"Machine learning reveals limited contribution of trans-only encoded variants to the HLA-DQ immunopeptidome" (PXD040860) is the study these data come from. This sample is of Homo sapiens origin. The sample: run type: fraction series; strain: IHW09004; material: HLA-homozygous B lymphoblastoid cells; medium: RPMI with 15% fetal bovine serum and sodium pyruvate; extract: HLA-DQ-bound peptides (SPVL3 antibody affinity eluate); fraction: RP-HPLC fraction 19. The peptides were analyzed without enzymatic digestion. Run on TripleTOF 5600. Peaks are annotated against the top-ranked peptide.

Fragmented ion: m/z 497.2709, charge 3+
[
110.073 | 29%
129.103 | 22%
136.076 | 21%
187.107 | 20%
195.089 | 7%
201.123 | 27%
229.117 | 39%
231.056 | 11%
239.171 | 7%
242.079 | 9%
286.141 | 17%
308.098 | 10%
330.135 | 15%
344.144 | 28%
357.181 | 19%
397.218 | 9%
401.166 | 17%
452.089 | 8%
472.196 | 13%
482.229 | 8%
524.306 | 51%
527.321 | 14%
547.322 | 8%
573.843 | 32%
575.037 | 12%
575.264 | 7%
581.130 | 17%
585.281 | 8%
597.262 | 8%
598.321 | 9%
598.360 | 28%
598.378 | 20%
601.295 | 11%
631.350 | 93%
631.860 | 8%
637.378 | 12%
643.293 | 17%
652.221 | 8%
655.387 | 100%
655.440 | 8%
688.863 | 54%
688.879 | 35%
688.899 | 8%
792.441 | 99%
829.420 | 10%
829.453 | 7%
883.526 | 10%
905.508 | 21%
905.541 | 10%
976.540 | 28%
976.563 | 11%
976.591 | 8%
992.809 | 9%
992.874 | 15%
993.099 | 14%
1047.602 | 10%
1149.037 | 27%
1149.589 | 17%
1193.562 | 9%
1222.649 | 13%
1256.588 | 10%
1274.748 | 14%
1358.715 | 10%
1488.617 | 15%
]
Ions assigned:
  110.073 H immonium
  201.123 a2
  229.117 b2
  344.144 b3
  401.166 int(DDVA)
  524.306 y10^2+
  573.843 y11^2+
  585.281 b6
  598.360 y5
  631.350 y12^2+
  655.387 y6
  688.863 y13^2+
  792.441 y7
  905.541 y8
  976.563 y9
  1047.602 y10
  1358.715 y13-18
Match: LDDVAALHGPVVRQ (prob. 99%)
PTMs: none | Chemical formula: C65H108N20O20 | Error: -9.4 ppm | Share of listed intensity explained: 51% | Organism: Homo sapiens | Residues the ladder does not order: P10-Q14